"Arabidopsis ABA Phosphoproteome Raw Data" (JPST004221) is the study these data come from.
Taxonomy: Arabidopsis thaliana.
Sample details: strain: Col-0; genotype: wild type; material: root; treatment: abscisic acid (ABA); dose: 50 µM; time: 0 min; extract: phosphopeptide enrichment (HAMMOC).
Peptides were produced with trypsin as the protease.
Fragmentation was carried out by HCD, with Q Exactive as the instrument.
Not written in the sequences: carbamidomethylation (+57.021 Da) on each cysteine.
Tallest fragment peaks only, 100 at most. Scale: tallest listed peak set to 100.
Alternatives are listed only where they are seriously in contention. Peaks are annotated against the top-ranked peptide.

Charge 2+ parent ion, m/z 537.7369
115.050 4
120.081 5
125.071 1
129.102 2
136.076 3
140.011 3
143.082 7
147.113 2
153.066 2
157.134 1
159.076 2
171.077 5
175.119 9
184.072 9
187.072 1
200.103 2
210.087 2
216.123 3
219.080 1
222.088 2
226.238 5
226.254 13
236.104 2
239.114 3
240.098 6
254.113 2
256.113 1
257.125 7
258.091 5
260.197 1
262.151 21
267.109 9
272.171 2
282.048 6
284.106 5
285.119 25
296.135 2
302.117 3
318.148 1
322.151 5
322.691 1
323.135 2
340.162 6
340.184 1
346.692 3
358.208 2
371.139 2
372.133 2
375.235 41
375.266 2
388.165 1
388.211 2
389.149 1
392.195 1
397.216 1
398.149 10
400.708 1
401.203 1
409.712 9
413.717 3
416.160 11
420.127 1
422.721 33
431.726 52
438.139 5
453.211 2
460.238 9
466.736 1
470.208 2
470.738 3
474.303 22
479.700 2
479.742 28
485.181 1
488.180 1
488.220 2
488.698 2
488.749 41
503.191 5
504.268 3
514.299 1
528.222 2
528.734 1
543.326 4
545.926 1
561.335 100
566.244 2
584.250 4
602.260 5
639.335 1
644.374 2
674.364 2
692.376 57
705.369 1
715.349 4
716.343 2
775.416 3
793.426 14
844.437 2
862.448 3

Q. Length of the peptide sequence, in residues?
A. 10 residues in total.

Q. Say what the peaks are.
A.
  175.119 y1
  262.151 y2
  375.235 y3
  474.303 y4
  561.335 y5
  692.376 y6
  346.692 y6++
  793.426 y7
  397.216 y7++
  115.050 b2
  282.048 b3
  358.208 y3-NH3
  543.326 y5-H2O
  674.364 y6-H2O
  775.416 y7-H2O
  388.211 y7-H2O++
  862.448 y8-H3PO4
  431.726 y8-H3PO4++
  460.238 y9-H3PO4++
  184.072 b3-H3PO4
  285.119 b4-H3PO4
  416.160 b5-H3PO4
  503.191 b6-H3PO4
  602.260 b7-H3PO4
  715.349 b8-H3PO4
  488.749 parent-H3PO4++
  528.734 parent-H2O++
  219.080 internal MS
  318.148 internal MSV

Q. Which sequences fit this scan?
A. GGS[+79.9663]TMSVLSR
ID confidence: firm

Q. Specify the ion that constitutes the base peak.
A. m/z 561.335 is y5: the last 5 residues (SVLSR), charge 1+.

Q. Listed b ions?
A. b2 and b3.

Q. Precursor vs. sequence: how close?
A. Taking 537.7361 as the calculated m/z, the error equals +1.5 ppm.